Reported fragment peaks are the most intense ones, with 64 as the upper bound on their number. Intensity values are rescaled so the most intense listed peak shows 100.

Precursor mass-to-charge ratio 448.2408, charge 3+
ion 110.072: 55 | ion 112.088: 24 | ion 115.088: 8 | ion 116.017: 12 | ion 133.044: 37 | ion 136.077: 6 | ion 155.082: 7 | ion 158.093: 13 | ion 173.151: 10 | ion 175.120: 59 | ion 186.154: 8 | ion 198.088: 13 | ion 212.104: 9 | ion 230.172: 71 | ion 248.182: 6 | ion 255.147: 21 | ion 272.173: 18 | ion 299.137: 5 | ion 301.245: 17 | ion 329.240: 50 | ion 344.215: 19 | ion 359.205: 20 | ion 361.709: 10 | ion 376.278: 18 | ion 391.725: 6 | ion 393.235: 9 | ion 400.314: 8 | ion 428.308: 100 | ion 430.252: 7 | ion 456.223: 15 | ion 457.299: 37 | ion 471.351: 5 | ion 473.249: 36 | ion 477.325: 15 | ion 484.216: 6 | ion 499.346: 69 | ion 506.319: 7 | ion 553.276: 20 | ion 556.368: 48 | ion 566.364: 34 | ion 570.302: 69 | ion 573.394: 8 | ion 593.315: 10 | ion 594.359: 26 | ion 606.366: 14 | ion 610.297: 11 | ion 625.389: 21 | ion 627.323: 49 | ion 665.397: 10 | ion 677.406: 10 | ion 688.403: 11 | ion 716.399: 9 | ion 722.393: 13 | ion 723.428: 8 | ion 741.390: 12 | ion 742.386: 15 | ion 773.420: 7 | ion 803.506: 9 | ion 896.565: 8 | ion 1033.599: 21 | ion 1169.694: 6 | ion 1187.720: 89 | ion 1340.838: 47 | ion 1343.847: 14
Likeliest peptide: (tmt)-VVAGC(cam)GPNSPR - secure
Mods: a TMT 6/10/11-plex tag on the N-terminus and carbamidomethylation on C5
Precursor mass error: -1.5 ppm
Intensity explained: 56%
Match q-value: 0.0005
From protein: Acetoacetyl-CoA reductase (phaB, P14697)
Position in protein: 30-40
Stretches of unproven order: none
Explained peaks:
b2+	428.308
intact tag	230.172
b3+	499.346
y5+	570.302
y1+	175.120
b1+	329.240
y6+	627.323
b4+	556.368
immonium C(cam)	133.044
y4+	473.249
immonium R-NH3	112.088
y2-NH3+	255.147
y5-NH3+	553.276
y3+	359.205
y2+	272.173
a1+	301.245
y4-NH3+	456.223
y1-NH3+	158.093
a5+	688.403
y6-NH3+	610.297
int. PN	212.104
b5+	716.399
a2+	400.314
int. GP	155.082
b6+	773.420
int. PNS	299.137
a3+	471.351

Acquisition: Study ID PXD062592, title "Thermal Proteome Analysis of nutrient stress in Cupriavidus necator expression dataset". The sample is from Cupriavidus necator H16. Sample details: strain: H16; material: cells. Protein cleavage by trypsin. The instrument was Q Exactive. Where isotope peaks gave a fragment's charge, it was converted to its singly charged m/z.